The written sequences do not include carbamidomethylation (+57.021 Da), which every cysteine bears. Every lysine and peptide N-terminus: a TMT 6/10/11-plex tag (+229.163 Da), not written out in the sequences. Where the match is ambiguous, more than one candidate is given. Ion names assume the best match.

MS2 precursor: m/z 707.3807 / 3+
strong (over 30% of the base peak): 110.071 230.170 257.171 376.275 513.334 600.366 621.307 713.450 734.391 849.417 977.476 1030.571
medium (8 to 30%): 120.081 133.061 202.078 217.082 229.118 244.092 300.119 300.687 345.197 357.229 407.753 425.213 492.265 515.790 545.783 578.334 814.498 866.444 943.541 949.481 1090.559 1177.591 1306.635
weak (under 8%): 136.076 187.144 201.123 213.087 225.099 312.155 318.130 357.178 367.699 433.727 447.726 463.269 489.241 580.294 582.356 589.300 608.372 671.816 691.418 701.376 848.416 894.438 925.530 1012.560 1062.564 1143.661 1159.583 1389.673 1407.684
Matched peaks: 110.071 -> imm. H; 120.081 -> imm. F; 201.123 -> int(LS); 217.082 -> int(SE); 225.099 -> int(SH); 229.118 -> int(LD); 230.170 -> intact tag; 244.092 -> int(DQ); 257.171 -> y2++; 300.119 -> int(SET-H2O); 300.687 -> y3++; 318.130 -> int(SET); 345.197 -> b1; 357.178 -> int(LDQ); 357.229 -> y4++; 376.275 -> y1; 407.753 -> y5++; 463.269 -> y6-H2O++; 492.265 -> b2; 513.334 -> y2; 515.790 -> y7++; 582.356 -> y3-H2O; 600.366 -> y3; 621.307 -> b3; 701.376 -> parent-H2O+++; 713.450 -> y4; 734.391 -> b4; 814.498 -> y5; 849.417 -> b5; 925.530 -> y6-H2O; 943.541 -> y6; 949.481 -> a6; 977.476 -> b6; 1012.560 -> y7-H2O; 1030.571 -> y7; 1062.564 -> a7; 1090.559 -> b7; 1143.661 -> y8; 1159.583 -> b8-H2O; 1177.591 -> b8; 1306.635 -> b9; 1389.673 -> b10-H2O; 1407.684 -> b10
Sequence: DFELDQLSETLSHK
Estimated confidence: 0.99
Calculated monoisotopic mass: 2119.1203 Da; Cleavages seen: 13 of 13; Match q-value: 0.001; Source protein: Alanine racemase (EU348_19135, A0A411DS48); Location: 587-600; Order not fixed by the main ion series: none

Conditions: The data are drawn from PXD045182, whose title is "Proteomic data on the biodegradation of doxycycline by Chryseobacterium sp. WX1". Sample source (organism): Chryseobacterium sp. P567. Sample details: strain: WX1; material: cells; time: 24 h; medium: doxycycline degradation medium. Protein cleavage by trypsin. Precursors were fragmented using HCD; instrument: Orbitrap Exploris 480.